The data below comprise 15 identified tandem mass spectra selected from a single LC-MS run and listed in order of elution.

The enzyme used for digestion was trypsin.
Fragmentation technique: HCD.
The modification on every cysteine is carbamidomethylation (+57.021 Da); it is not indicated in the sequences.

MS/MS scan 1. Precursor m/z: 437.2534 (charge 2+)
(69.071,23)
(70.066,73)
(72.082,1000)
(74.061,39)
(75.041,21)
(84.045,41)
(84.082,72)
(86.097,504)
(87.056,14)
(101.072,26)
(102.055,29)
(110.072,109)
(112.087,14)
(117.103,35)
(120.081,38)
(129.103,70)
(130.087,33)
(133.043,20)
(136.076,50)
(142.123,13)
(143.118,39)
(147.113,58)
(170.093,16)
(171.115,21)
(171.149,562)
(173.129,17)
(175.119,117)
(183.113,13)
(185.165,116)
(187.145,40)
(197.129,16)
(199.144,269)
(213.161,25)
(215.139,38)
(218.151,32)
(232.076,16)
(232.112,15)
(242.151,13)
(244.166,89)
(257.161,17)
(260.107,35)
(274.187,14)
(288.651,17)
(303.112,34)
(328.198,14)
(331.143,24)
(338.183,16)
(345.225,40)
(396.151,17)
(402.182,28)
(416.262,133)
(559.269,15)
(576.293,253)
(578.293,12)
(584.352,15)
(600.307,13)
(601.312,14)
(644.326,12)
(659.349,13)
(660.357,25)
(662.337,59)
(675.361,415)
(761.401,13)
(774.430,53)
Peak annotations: y1 +R at 175.119, y2 +V at 274.187, y3 +A at 345.225, y4 +A at 416.262, y5 +C at 576.293, y5^2 at 288.651, y6 +V at 675.361, y6^2 at 338.183, y7 +V at 774.430, b2 +VV at 199.144, y2-NH3 at 257.161, y3-NH3 at 328.198, y5-NH3 at 559.269, a2 at 171.149, int. AV-CO at 143.118, int. AV at 171.115, int. CA at 232.076, int. VC-CO at 232.112, int. AAV at 242.151, int. VC at 260.107, int. CAA at 303.112, int. VCA at 331.143, int. VCAA at 402.182, imm(V) at 72.082, imm(R-NH3) at 112.087, imm(C(cam)) at 133.043
Best candidate: VVVCAAVR
Estimated confidence: 99%
Calculated monoisotopic mass: 872.4902 Da; Mass error: +2.3 ppm

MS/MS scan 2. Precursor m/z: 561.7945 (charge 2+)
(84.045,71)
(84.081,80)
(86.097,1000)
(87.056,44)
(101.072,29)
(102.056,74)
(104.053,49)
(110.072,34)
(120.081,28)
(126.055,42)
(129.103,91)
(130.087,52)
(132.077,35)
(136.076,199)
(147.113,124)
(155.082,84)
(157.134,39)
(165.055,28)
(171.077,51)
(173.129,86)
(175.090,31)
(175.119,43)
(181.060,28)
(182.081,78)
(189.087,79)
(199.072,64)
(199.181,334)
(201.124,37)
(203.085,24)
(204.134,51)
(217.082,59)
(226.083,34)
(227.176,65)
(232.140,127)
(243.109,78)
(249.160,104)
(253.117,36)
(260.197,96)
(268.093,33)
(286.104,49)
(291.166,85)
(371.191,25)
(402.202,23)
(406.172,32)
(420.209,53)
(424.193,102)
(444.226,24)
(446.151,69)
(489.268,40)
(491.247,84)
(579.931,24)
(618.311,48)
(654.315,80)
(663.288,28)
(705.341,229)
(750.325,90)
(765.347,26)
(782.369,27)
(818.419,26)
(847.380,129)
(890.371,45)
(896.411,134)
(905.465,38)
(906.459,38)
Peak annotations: y1 +K at 147.113, y2 +G at 204.134, y3 +S at 291.166, y4 +E at 420.209, y5 +A at 491.247, y6 +Y at 654.315, y7 +Q at 782.369, y8 +N at 896.411, b2 +LI at 227.176, y1-H2O at 129.103, y1-NH3 at 130.087, y4-H2O at 402.202, y7-NH3 at 765.347, a2 at 199.181, int. ES-CO at 189.087, int. ES-H2O at 199.072, int. ES at 217.082, int. NQ at 243.109, int. NQY at 406.172, imm(E-H2O) at 84.045, imm(K-NH3) at 84.081, imm(L/I) at 86.097, imm(N) at 87.056, imm(Q) at 101.072, imm(E) at 102.056, imm(Y) at 136.076
Best candidate: LINQYAESGK
Estimated confidence: 99%
Calculated monoisotopic mass: 1121.5717 Da; Mass error: +2.5 ppm

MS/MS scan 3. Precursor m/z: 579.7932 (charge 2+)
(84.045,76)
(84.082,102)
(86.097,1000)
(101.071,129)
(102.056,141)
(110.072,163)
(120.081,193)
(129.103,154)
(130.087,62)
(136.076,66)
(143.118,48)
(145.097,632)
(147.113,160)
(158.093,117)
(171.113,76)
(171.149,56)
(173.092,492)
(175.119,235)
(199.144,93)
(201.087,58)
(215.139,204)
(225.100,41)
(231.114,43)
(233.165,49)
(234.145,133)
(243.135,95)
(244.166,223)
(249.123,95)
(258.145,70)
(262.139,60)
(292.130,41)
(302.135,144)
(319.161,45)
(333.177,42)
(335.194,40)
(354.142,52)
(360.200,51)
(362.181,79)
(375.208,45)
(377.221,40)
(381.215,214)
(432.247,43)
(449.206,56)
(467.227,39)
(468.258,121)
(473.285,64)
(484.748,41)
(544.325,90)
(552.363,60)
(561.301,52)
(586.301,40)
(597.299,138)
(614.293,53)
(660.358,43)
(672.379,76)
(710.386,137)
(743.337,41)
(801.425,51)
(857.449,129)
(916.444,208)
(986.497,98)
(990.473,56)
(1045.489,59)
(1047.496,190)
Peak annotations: y1 +K at 147.113, y2 +P at 244.166, y4 +SH at 468.258, y5 +E at 597.299, y6 +L at 710.386, y7 +F at 857.449, y8 +E at 986.497, b2 +TA at 173.092, b3 +E at 302.135, b4 +F at 449.206, y1-H2O at 129.103, y1-NH3 at 130.087, y8-H2O^2 at 484.748, a2 at 145.097, int. AE at 201.087, int. LE-CO at 215.139, int. SH at 225.100, int. LE at 243.135, int. ESH at 354.142, int. LESH at 467.227, imm(E-H2O) at 84.045, imm(K-NH3) at 84.082, imm(L/I) at 86.097, imm(E) at 102.056, imm(H) at 110.072, imm(F) at 120.081
Best candidate: TAEFLESHPK
Estimated confidence: 99%
Calculated monoisotopic mass: 1157.5717 Da; Mass error: +0.1 ppm

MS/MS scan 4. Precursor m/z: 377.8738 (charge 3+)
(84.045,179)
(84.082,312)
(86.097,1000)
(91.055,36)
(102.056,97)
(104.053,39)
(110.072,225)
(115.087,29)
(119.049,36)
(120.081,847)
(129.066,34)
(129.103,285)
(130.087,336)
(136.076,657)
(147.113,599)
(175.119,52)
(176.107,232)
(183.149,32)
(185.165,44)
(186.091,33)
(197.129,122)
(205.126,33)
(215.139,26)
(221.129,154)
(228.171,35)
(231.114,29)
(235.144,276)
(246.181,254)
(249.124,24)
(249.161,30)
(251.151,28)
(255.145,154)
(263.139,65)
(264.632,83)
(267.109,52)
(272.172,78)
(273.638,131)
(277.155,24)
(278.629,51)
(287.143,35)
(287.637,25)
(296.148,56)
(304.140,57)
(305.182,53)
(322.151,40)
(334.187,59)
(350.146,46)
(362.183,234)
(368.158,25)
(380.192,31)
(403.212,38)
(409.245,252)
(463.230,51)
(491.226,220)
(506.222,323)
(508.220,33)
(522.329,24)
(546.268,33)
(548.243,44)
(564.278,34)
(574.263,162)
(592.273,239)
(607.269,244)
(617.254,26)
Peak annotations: y1 +K at 147.113, y2 +V at 246.181, y3 +Y at 409.245, y3^2 at 205.126, y4 +L at 522.329, b3 +EIH at 380.192, y1-H2O at 129.103, y1-NH3 at 130.087, y2-H2O at 228.171, b4-H2O at 491.226, b5-H2O at 592.273, a1 at 102.056, a2 at 215.139, int. YV-CO at 235.144, int. LY-CO at 249.161, int. IH at 251.151, int. YV at 263.139, int. HE at 267.109, int. LY at 277.155, int. HET-H2O at 350.146, int. HET at 368.158, imm(E-H2O) at 84.045, imm(K-NH3) at 84.082, imm(L/I) at 86.097, imm(H) at 110.072, imm(Y) at 136.076
Best candidate: EIHETLYVK
Estimated confidence: 99%
Calculated monoisotopic mass: 1130.5972 Da; Mass error: +2.1 ppm

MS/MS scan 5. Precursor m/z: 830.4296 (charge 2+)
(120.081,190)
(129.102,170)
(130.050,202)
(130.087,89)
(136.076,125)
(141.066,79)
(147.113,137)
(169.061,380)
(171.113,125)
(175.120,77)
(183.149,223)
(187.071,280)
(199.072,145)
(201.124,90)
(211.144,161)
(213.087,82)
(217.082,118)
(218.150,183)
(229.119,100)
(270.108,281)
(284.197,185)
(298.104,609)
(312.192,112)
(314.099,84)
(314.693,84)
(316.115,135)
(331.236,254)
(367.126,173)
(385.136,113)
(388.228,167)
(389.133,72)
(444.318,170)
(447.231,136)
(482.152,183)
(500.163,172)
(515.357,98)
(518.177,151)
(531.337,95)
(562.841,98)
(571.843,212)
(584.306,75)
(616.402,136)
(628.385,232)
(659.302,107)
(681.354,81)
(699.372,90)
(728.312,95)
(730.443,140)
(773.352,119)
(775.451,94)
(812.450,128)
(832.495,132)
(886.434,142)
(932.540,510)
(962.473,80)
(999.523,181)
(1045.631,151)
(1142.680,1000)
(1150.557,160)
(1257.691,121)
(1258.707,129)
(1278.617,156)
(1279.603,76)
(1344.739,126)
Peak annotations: y1 +K at 147.113, y2 +A at 218.150, y3 +L at 331.236, y4 +I at 444.318, y5 +A at 515.357, y6 +T at 616.402, y7 +N at 730.443, y9 +TT at 932.540, y10 +L at 1045.631, y11 +P at 1142.680, y11^2 at 571.843, y12 +D at 1257.691, y13 +S at 1344.739, b2 +EG at 187.071, b3 +E at 316.115, b5 +SD at 518.177, b7 +PL at 728.312, y1-H2O at 129.102, y1-NH3 at 130.087, y2-NH3 at 201.124, y11-H2O^2 at 562.841, b2-H2O at 169.061, b3-H2O at 298.104, b4-H2O at 385.136, b5-H2O at 500.163, int. PL-CO at 183.149, int. ES-H2O at 199.072, int. PL at 211.144, int. DP at 213.087, int. ES at 217.082, int. PLT at 312.192, int. GESD at 389.133
Best candidate: EGESDPLTTNTAILAK
Estimated confidence: 99%
Calculated monoisotopic mass: 1658.8363 Da; Mass error: +5.0 ppm

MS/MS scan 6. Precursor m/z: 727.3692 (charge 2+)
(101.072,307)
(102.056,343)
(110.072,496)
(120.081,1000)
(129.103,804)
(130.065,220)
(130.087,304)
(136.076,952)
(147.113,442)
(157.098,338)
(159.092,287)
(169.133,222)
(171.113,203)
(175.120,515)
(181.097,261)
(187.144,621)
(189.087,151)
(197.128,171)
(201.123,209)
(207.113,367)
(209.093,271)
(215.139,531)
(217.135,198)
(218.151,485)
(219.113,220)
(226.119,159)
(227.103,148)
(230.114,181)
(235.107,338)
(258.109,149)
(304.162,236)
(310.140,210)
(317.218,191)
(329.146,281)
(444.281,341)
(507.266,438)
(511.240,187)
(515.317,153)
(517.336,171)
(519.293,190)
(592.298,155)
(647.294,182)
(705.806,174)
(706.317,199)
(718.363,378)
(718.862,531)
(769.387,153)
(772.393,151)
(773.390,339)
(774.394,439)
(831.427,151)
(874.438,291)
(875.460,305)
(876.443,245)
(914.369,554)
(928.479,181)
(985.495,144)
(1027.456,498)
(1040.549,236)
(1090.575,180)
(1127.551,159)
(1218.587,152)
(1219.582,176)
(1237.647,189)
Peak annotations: y1 +K at 147.113, y2 +A at 218.151, y3 +V at 317.218, y5 +SL at 517.336, y9 at 1040.549, y10 +S at 1127.551, b2 +QP at 226.119, y1-H2O at 129.103, y1-NH3 at 130.087, y2-NH3 at 201.123, b2-NH3 at 209.093, b3-NH3 at 310.140, b11-H2O at 1218.587, b11-NH3 at 1219.582, a1 at 101.072, p-H2O^2 at 718.363, p-NH3^2 at 718.862, imm(Y) at 136.076, imm(W) at 159.092
Best candidate: QPTSSYSWSLVAK
Estimated confidence: 99%
Calculated monoisotopic mass: 1452.7249 Da; Mass error: -0.7 ppm

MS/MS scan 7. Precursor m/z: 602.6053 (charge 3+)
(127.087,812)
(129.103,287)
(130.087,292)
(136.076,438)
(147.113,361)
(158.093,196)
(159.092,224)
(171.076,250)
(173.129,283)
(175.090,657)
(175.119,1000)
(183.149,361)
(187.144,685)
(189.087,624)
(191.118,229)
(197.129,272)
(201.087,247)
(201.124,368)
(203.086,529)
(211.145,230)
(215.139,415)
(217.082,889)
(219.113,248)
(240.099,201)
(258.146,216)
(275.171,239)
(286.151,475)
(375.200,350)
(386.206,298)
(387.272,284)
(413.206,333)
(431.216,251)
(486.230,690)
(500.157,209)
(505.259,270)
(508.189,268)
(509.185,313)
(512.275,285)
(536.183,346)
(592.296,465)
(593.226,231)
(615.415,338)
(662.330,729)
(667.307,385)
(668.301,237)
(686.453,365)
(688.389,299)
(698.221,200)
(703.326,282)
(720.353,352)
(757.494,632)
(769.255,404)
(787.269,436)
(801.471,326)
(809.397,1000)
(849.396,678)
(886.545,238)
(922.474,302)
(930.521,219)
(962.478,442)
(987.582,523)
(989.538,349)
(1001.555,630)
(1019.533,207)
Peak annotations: y1 +R at 175.119, y3 +LV at 387.272, y5 +CD at 662.330, y6 +F at 809.397, y7 +L at 922.474, y8 +P at 1019.533, b4 at 500.157, b7 +ESA at 787.269, y1-NH3 at 158.093, b6-H2O at 698.221, b7-H2O at 769.255
Best candidate: SCHDESAPLFCDLVR
Estimated confidence: 99%
Calculated monoisotopic mass: 1804.7873 Da; Mass error: +3.8 ppm
Probably co-isolated: SEITVNAQLEQSTEQK [z=3] - y1 at 147.113, b2 at 217.082, y2 at 275.171, b4 at 431.216, y4 at 505.259, y5 at 592.296, y6 at 720.353, y7 at 849.396, y8 at 962.478

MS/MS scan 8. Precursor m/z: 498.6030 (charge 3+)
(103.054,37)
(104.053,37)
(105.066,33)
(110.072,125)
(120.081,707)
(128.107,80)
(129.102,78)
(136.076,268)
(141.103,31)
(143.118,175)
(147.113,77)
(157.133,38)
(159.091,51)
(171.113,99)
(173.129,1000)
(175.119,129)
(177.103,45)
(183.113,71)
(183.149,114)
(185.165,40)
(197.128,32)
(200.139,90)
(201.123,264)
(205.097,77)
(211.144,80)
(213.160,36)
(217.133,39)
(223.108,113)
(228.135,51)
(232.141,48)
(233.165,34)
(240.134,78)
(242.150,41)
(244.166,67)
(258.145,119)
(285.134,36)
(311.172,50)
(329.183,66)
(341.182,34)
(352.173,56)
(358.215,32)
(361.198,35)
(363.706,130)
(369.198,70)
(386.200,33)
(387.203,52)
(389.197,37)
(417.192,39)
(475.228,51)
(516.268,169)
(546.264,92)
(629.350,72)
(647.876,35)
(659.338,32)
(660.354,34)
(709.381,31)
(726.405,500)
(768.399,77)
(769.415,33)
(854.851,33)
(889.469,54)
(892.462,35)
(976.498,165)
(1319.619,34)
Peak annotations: y1 +R at 175.119, y2 +G at 232.141, y3 +H at 369.198, y4 +F at 516.268, y5 +I at 629.350, y6 +P at 726.405, y6^2 at 363.706, y7 +Y at 889.469, y8 +S at 976.498, b2 +SI at 201.123, b7 at 768.399, y3-NH3 at 352.173, y6-NH3 at 709.381, b2-H2O at 183.113, b4-H2O at 387.203, a2 at 173.129, int. GI-CO at 143.118, int. GI at 171.113, int. FG-CO at 177.103, int. PI-CO at 183.149, int. FG at 205.097, int. PI at 211.144, int. GIS-H2O at 240.134, int. GIS at 258.145, int. FH at 285.134, int. PIF at 358.215, imm(H) at 110.072, imm(F) at 120.081, imm(Y) at 136.076
Best candidate: SIFGISYPIFHGR
Estimated confidence: 98%
Calculated monoisotopic mass: 1492.7827 Da; Mass error: +3.0 ppm

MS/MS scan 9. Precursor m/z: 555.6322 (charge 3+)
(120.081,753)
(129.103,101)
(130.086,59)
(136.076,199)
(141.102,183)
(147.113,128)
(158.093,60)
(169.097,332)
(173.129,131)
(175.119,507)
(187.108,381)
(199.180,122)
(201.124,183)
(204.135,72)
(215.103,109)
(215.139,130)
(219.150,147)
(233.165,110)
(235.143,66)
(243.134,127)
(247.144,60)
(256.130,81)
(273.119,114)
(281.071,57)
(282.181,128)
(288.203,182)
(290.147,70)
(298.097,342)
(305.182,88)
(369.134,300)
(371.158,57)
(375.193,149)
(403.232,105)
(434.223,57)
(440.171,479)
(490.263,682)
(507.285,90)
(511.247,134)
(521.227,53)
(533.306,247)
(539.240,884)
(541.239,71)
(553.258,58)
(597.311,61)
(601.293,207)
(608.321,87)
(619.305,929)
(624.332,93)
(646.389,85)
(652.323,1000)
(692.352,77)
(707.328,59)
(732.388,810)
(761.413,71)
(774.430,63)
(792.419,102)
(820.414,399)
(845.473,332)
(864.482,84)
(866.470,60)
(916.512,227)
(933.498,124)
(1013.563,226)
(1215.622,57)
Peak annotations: y1 +R at 175.119, y2 +D at 290.147, y3 +L at 403.232, y4 +S at 490.263, y5 +E at 619.305, y6 +L at 732.388, y7 +L at 845.473, y8 +A at 916.512, y9 +P at 1013.563, y9^2 at 507.285, b2 +CH at 298.097, b3 +A at 369.134, b4 +A at 440.171, b5 +V at 539.240, b6 +I at 652.323, b7^2 +P at 375.193, b8 +A at 820.414, b9 +L at 933.498, y1-NH3 at 158.093, y2-NH3 at 273.119, y5-H2O at 601.293, b5-H2O at 521.227, a5 at 511.247, a6 at 624.332, a8 at 792.419, int. PA-CO at 141.102, int. PA at 169.097, int. SL-CO at 173.129, int. SL at 201.124, int. LE-CO at 215.139, int. LE at 243.134, int. IPA at 282.181
Best candidate: CHAAVIPALLESLDR
Estimated confidence: 99%
Calculated monoisotopic mass: 1663.8716 Da; Mass error: +1.9 ppm

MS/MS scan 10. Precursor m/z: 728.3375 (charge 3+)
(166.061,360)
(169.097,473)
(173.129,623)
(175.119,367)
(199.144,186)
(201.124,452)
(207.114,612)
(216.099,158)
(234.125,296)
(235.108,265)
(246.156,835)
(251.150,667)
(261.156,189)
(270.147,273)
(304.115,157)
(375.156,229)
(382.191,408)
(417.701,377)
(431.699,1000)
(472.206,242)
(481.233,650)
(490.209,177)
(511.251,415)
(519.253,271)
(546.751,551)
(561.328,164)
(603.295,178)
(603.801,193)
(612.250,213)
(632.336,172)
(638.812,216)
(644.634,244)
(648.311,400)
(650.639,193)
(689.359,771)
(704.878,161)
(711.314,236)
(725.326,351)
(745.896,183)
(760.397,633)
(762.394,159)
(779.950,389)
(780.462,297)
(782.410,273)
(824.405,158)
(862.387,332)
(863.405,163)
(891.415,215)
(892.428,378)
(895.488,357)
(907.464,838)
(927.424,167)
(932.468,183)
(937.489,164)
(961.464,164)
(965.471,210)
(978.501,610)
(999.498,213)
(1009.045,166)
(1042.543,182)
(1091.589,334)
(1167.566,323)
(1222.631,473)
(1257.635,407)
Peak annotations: y2 +NK at 261.156, y4 +SY at 511.251, y5 +H at 648.311, y7 +ML at 892.428, y9 +FQ at 1167.566, b2 +YA at 235.108, a2 at 207.114
Best candidate: YAPATSDYFFQMLHSYNK
Estimated confidence: 90%
Calculated monoisotopic mass: 2181.9830 Da; Mass error: +3.5 ppm
Probably co-isolated: IHMIDDHVMLAFAGLSADAR [z=3] - y1 at 175.119, y2 at 246.156, b2 at 251.150, b3 at 382.191, y5 at 519.253, y6 at 632.336, y7 at 689.359, b6 at 725.326, y8 at 760.397, b7 at 862.387, y9 at 907.464, y10 at 978.501, y11 at 1091.589, y12 at 1222.631

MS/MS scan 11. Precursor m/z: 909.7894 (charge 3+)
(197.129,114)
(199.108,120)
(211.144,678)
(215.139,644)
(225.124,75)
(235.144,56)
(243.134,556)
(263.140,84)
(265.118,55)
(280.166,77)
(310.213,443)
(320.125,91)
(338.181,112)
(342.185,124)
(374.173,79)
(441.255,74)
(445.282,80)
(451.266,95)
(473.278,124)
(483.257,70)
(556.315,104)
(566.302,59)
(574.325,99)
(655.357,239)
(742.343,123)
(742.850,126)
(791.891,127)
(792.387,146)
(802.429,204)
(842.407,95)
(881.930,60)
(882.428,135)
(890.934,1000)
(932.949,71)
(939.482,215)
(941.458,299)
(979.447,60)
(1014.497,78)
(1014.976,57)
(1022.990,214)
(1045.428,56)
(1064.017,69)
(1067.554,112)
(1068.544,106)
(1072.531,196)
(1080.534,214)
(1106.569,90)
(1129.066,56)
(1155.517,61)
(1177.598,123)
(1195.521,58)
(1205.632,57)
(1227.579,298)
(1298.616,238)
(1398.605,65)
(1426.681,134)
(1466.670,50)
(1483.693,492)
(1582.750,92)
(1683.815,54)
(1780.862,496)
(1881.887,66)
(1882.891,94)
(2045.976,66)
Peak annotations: y2 +YR at 338.181, y3 +I at 451.266, y5 +GF at 655.357, y6 +F at 802.429, y7 +H at 939.482, y8 +Q at 1067.554, y9 +C at 1227.579, y10 +A at 1298.616, y11 +Q at 1426.681, y12 +G at 1483.693, y12^2 at 742.343, y13 +V at 1582.750, y13^2 at 791.891, y14 +T at 1683.815, y14^2 at 842.407, y15 +P at 1780.862, y15^2 at 890.934, y16 +T at 1881.887, y16^2 at 941.458, y17^2 +Y at 1022.990, y18^2 +V at 1072.531, y19^2 +I at 1129.066, y20^2 +P at 1177.598, b2 +EL at 243.134, b3 +M at 374.173, y12-NH3 at 1466.670, y15-H2O^2 at 881.930, y15-NH3^2 at 882.428, y16-NH3^2 at 932.949, y18-NH3^2 at 1064.017, b2-H2O at 225.124, b5-H2O at 566.302, a2 at 215.139, int. TP at 199.108, int. PI at 211.144, int. VY-CO at 235.144, int. VY at 263.140, int. YT at 265.118, int. PIV at 310.213, int. LMP at 342.185, int. MPIV at 441.255, int. PIVY at 473.278, int. PTVGQ at 483.257, int. PIVYT at 574.325, y12^2+i at 742.850, y13^2+i at 792.387, y16+i at 1882.891
Best candidate: ELMPIVYTPTVGQACQHFGFIYR
Estimated confidence: 99%
Calculated monoisotopic mass: 2726.3349 Da; Mass error: +4.2 ppm

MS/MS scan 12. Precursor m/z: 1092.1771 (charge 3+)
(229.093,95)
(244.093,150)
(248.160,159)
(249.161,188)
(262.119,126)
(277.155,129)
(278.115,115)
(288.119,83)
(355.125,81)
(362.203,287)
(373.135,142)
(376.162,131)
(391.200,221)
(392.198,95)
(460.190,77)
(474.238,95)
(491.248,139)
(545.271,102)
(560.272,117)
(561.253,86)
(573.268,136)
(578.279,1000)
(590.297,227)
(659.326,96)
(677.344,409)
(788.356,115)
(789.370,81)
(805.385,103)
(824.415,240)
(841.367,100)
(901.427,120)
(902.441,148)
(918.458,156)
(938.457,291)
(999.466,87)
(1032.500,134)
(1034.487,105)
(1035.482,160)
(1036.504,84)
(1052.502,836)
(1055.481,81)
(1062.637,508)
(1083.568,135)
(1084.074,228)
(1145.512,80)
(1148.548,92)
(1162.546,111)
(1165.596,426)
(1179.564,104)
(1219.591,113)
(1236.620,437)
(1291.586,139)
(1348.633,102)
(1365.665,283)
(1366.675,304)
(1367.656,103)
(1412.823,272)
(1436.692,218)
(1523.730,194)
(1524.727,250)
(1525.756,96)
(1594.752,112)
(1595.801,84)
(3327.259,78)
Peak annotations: y2 +TK at 248.160, y3 +N at 362.203, y4 +E at 491.248, y5 +S at 578.279, y6 +V at 677.344, y7 +F at 824.415, y8 +N at 938.457, y9 +N at 1052.502, y10 +I at 1165.596, y11 +A at 1236.620, y12 +E at 1365.665, y13 +A at 1436.692, y14 +S at 1523.730, y15 +A at 1594.752, b2 +LY at 277.155, b3 +N at 391.200, b6 +AGA at 590.297, b8 +SQ at 805.385, b9 +L at 918.458, b10 +N at 1032.500, b11 +F at 1179.564, y5-H2O at 560.272, y5-NH3 at 561.253, y9-H2O at 1034.487, y9-NH3 at 1035.482, y10-NH3 at 1148.548, y11-NH3 at 1219.591, y12-NH3 at 1348.633, y15-NH3^2 at 789.370, b6-NH3 at 573.268, b8-NH3 at 788.356, b11-NH3 at 1162.546, b12-NH3 at 1291.586, a2 at 249.161, int. NN at 229.093, int. DQ at 244.093, int. NF at 262.119, int. YN at 278.115, int. EAS at 288.119, int. EDQ-H2O at 355.125, int. EDQ at 373.135, int. NNF at 376.162, y12+i at 1366.675, y14+i at 1524.727
Best candidate: LYNAGASQLNFEDQEASAEAINNFVSENTK
Estimated confidence: 99%
Calculated monoisotopic mass: 3273.5062 Da; Mass error: +1.0 ppm

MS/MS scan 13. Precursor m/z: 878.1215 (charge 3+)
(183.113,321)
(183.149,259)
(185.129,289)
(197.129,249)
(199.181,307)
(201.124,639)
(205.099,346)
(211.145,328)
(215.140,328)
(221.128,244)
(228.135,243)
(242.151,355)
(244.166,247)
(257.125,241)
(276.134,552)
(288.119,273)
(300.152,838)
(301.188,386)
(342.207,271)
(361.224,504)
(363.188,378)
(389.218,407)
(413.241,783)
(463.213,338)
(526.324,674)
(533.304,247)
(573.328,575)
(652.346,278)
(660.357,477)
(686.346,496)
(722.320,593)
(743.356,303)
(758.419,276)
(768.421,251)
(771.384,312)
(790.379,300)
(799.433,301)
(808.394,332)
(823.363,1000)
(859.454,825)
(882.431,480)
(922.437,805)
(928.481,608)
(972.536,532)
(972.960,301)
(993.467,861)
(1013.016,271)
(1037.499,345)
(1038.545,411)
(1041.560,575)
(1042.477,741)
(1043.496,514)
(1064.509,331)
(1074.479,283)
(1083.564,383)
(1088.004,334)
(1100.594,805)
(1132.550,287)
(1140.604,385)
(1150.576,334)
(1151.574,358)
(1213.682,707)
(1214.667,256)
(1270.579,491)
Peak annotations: y4 at 463.213, y6 +MQ at 722.320, y7 +T at 823.363, y8 +V at 922.437, y9 +A at 993.467, y10 +A at 1064.509, b2 +FG at 205.099, b3 +A at 276.134, b4 +I at 389.218, b6 +IA at 573.328, b8 +QG at 758.419, a4 at 361.224, int. IGG at 228.135, int. GAI at 242.151, int. AQG at 257.125
Best candidate: FGAIIAQGLLDIGGQNAAVTMQNSDK
Estimated confidence: 90%
Calculated monoisotopic mass: 2631.3327 Da; Mass error: +3.8 ppm

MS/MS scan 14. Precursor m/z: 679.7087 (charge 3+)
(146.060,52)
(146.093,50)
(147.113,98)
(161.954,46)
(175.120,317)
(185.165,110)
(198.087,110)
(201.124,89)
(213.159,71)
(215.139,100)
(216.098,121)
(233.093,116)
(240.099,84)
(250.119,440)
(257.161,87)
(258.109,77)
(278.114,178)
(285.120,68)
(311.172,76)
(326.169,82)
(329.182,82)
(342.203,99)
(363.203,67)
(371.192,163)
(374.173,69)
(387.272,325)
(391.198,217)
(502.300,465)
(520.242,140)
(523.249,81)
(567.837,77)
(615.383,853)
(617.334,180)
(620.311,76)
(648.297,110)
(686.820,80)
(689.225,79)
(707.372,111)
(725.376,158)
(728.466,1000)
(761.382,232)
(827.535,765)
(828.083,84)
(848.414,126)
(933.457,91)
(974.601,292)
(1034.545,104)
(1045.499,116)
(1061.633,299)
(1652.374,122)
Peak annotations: y1 +R at 175.120, y3 +IV at 387.272, y4 +D at 502.300, y5 +L at 615.383, y6 +L at 728.466, y7 +V at 827.535, y8 +F at 974.601, y9 +S at 1061.633, b2 +NY at 278.114, b3 +L at 391.198, b4 +E at 520.242, b5 +Q at 648.297, b6 +L at 761.382, b7 +S at 848.414, y2-NH3 at 257.161, b3-NH3 at 374.173, b9-H2O at 1045.499, a2 at 250.119, a3 at 363.203, int. VL-CO at 185.165, int. SQ-H2O at 198.087, int. LS at 201.124, int. VL at 213.159, int. SQ at 216.098, int. EQ-H2O at 240.099, int. EQ at 258.109, int. QLS-H2O at 311.172, int. QLS at 329.182, int. LLD at 342.203, int. LEQ at 371.192
Best candidate: NYLEQLSQSFVLLDIVR
Estimated confidence: 99%
Calculated monoisotopic mass: 2036.0942 Da; Mass error: +4.9 ppm

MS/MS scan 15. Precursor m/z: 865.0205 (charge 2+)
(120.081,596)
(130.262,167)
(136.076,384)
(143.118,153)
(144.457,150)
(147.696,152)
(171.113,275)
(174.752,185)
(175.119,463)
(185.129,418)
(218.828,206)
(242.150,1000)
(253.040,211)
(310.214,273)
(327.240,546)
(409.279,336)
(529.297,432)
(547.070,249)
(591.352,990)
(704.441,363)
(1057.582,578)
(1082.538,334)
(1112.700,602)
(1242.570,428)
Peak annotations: y5 at 591.352, y6 +L at 704.441, b2 +LA at 185.129, b3 +G at 242.150, int. GL-CO at 143.118, int. GL at 171.113, int. PLV at 310.214, int. PLVV at 409.279, imm(F) at 120.081
Best candidate: LAGLFDPLVVLPFISK
Estimated confidence: 90%
Calculated monoisotopic mass: 1728.0226 Da; Mass error: +2.2 ppm